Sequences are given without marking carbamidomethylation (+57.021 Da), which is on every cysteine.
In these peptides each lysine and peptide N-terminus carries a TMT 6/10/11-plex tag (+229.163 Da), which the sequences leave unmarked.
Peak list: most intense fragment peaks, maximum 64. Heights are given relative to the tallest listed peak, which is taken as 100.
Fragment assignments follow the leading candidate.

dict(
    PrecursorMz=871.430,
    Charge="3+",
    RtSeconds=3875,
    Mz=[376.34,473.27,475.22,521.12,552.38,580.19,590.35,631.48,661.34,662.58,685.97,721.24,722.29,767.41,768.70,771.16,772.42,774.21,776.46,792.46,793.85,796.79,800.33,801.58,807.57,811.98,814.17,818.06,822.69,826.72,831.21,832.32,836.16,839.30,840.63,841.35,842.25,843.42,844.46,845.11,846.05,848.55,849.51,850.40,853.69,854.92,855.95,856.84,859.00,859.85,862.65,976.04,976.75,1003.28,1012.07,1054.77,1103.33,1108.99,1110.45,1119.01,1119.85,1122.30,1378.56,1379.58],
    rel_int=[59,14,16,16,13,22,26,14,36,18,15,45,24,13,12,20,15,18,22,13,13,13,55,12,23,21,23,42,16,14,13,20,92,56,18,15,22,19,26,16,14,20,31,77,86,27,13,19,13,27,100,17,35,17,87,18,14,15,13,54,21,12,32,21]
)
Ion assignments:
y1: 376.34
y2: 475.22
y3: 590.35
y4: 661.34
b4: 721.24
b11: 1378.56
b13++: 811.98
b16++: 976.75
b17++: 1012.07
b19++: 1119.01
y5-NH3: 772.42
b5-H2O: 800.33
b4 isotope: 722.29
b11 isotope: 1379.58
Potential peptides:
1. SFEQPSSEASVEDSNQADVK | 90%
Mods: only the fixed ones | Chemical formula: C104[13C]8H176N26[15N]2O43 | Matched intensity: 30% | Bond coverage: 7 of 19 | Protein match: DmX-like protein 1 (DMXL1, Q9Y485) | Neutral mass: 2611.268 Da | Residues whose order the peaks leave open: S1-Q4, P5-V11, E12-D13, S14-Q16

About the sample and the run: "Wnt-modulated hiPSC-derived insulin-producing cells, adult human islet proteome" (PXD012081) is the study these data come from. Species: Homo sapiens. Recorded for this sample: run type: fraction series; material: hiPSC-derived pancreatic endocrine cells and adult pancreatic islets (mixed in TMT pool); extract: basic pH reversed-phase peptide fraction. Peptides were generated by digestion with trypsin. Which instrument and fragmentation? Orbitrap Fusion and CID. MS2 resolution: low (0.5 m/z tolerance).